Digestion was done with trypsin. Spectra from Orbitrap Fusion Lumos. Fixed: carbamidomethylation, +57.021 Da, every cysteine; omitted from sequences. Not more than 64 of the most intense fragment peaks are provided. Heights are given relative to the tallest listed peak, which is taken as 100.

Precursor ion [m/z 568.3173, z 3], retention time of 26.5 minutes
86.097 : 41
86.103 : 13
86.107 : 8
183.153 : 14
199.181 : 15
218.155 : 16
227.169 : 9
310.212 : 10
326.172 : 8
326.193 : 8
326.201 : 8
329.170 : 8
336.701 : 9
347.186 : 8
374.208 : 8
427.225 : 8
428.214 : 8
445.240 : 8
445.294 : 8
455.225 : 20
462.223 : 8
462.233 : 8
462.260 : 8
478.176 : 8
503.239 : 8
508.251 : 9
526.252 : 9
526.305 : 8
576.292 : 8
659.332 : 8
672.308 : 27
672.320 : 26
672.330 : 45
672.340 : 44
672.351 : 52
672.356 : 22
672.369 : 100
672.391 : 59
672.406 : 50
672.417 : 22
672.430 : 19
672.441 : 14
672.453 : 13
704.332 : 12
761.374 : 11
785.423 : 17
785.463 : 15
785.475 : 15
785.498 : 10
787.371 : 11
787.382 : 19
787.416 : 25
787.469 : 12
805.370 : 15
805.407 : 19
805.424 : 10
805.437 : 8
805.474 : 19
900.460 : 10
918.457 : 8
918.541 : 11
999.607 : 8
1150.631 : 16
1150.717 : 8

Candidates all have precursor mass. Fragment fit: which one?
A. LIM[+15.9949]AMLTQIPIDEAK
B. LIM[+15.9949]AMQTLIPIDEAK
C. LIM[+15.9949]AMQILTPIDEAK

The answer is B, LIM[+15.9949]AMQTLIPIDEAK. The number of matched b and y ions is 10 for A, 13 for B and 10 for C.

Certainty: firm
Fragment assignments:
86.10 L/I immonium
672.36 y6
805.41 b7
787.38 b7-H2O
785.42 y7
218.16 y2
199.18 a2
704.33 b6
900.46 b8-H2O
310.21 b3-CH4SO
227.17 b2
526.25 PIDEA internal
576.29 b5
918.46 b8
999.61 y9
374.21 b3
427.23 b4-H2O
478.18 M[+15.9949]AMQ internal
445.24 b4
326.17 PID internal
329.17 y3-H2O
347.19 y3
462.22 y4